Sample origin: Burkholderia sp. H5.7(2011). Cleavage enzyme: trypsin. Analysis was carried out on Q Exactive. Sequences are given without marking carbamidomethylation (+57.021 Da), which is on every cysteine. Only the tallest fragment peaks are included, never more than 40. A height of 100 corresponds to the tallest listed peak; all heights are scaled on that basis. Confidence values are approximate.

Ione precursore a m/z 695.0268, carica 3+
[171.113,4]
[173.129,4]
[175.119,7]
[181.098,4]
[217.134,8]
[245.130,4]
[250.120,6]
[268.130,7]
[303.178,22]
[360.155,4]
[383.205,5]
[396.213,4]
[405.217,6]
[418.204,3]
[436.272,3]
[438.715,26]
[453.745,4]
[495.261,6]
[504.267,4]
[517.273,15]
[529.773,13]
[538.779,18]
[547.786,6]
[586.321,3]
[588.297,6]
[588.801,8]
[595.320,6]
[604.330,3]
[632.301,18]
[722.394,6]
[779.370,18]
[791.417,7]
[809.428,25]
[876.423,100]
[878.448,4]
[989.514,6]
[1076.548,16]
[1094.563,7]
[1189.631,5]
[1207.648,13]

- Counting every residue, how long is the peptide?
  20 amino acid residues.

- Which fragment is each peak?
  y1 +R at 175.119, y3 +GA at 303.178, y4 +D at 418.204, y5 +V at 517.273, y6 +D at 632.301, y7 +F at 779.370, y8 +P at 876.423, y8++ at 438.715, y9 +L at 989.514, y9++ at 495.261, y10 +S at 1076.548, y10++ at 538.779, b4 at 436.272, b7 +SQA at 722.394, b8 +S at 809.428, b8++ at 405.217, b9++ +P at 453.745, b10++ +T at 504.267, b11 +S at 1094.563, b11++ at 547.786, b12 +L at 1207.648, b12++ at 604.330, y10-H2O++ at 529.773, b8-H2O at 791.417, b8-H2O++ at 396.213, b12-H2O at 1189.631, b12-H2O++ at 595.320, int GL at 171.113, int PF-CO at 217.134, int PF at 245.130, int PFD at 360.155

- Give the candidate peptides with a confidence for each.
  KGLHSQASPTSLPFDVDGAR
How sure: 99%